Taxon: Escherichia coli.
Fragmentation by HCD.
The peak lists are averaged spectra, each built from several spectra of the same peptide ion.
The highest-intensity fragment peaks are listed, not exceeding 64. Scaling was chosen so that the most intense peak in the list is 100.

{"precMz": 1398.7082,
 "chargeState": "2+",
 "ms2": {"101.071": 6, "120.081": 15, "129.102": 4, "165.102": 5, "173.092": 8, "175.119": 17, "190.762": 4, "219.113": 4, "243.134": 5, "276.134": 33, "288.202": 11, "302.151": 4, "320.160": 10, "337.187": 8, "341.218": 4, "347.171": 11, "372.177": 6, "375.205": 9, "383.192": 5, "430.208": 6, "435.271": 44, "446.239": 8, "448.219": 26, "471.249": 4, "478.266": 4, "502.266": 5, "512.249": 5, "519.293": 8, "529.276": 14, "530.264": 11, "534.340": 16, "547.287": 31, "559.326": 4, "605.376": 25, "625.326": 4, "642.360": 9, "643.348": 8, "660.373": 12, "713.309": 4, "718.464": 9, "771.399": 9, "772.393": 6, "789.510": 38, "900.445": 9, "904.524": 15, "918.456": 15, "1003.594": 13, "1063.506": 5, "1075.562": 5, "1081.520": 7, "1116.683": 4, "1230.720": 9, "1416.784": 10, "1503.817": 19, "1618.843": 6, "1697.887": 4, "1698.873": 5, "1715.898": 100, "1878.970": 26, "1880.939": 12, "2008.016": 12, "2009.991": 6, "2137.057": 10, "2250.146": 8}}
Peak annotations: 175.12: y1 +R; 288.20: y2 +L; 435.27: y3 +F; 534.34: y4 +V; 605.38: y5 +A; 718.46: y6 +L; 904.52: y8 +DA; 1003.59: y9 +V; 1116.68: y10 +I; 1230.72: y11 +N; 1416.78: y13 +GE; 1503.82: y14 +S; 1618.84: y15 +D; 1715.90: y16 +P; 1878.97: y17 +Y; 2008.02: y18 +E; 2137.06: y19 +E; 2250.15: y20 +L; 173.09: b2 +TA; 320.16: b3 +F; 448.22: b4 +Q; 547.29: b5 +V; 660.37: b6 +L; 918.46: b8 +EE; 1081.52: b9 +Y; 1697.89: y16-H2O; 1698.87: y16-NH3; 302.15: b3-H2O; 430.21: b4-H2O; 529.28: b5-H2O; 530.26: b5-NH3; 642.36: b6-H2O; 643.35: b6-NH3; 771.40: b7-H2O; 772.39: b7-NH3; 900.45: b8-H2O; 1063.51: b9-H2O; 519.29: a5; 219.11: internal AF; 243.13: internal LE; 276.13: internal FQ; 341.22: internal QVL; 347.17: internal AFQ; 372.18: internal LEE; 375.21: internal FQV; 446.24: internal AFQV; 471.25: internal VLEE; 101.07: immonium Q; 120.08: immonium F
Peptide call: TAFQVLEEYPDSGENIVDALAVFLR (prob. 0.99)
Modifications: none | Molecular formula: C127H194N30O41 | Calculated monoisotopic mass: 2795.4018 Da | Cleavages seen: 21 of 24